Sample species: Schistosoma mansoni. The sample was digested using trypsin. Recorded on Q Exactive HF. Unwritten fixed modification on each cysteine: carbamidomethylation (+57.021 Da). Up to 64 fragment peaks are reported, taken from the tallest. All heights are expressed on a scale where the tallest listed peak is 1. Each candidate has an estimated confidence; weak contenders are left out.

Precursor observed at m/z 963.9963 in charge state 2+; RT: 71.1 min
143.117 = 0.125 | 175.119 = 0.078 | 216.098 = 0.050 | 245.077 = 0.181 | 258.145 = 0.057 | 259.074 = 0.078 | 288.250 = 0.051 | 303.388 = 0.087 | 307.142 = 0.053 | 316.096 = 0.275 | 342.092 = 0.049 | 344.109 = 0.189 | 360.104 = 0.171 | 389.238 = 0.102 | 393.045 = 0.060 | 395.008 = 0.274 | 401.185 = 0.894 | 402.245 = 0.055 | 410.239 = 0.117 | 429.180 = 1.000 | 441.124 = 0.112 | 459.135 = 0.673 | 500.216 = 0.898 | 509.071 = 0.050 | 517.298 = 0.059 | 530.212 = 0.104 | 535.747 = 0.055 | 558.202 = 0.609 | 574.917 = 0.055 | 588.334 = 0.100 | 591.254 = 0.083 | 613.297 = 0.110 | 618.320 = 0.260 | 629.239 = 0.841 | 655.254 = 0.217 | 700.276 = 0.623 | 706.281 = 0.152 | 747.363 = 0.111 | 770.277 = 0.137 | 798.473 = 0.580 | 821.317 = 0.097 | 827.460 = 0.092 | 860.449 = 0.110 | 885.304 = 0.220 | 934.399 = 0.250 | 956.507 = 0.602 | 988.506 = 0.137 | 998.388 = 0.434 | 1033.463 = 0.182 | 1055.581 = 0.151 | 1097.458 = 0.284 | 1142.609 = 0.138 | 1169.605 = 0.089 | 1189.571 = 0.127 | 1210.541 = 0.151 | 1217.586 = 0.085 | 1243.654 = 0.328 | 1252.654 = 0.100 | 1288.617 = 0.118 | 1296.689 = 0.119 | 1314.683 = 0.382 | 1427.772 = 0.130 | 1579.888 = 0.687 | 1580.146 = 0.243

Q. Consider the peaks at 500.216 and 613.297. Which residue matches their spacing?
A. A difference of 113.081 is observed; it matches leucine or isoleucine (L/I), residue mass 113.084.

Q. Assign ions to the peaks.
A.
- y3 +LEK, 389.238
- y4 +Q, 517.298
- y5 +A, 588.334
- y7 +PL, 798.473
- y10 +TNE, 1142.609
- y11 +T, 1243.654
- y12 +A, 1314.683
- y13 +L, 1427.772
- b2 +[-17.0265]-QM[+15.9949], 259.074
- b3 +G, 316.096
- b4 +I, 429.180
- b5 +A, 500.216
- b6 +L, 613.297
- y2-H2O, 258.145
- y12-H2O, 1296.689
- a4, 401.185
- int. PLAQ, 410.239

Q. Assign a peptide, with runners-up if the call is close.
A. [-17.0265]-QM[+15.9949]GIALATTNEPLAQLEK (very strong)
Probably mixed in: RVDELTIEVNTLTSQNSQLESENLR (3+), giving y1 175.119, y3 402.245, y5 618.320, y6 747.363, b7 827.460, y7 860.449, b8 956.507, y8 988.506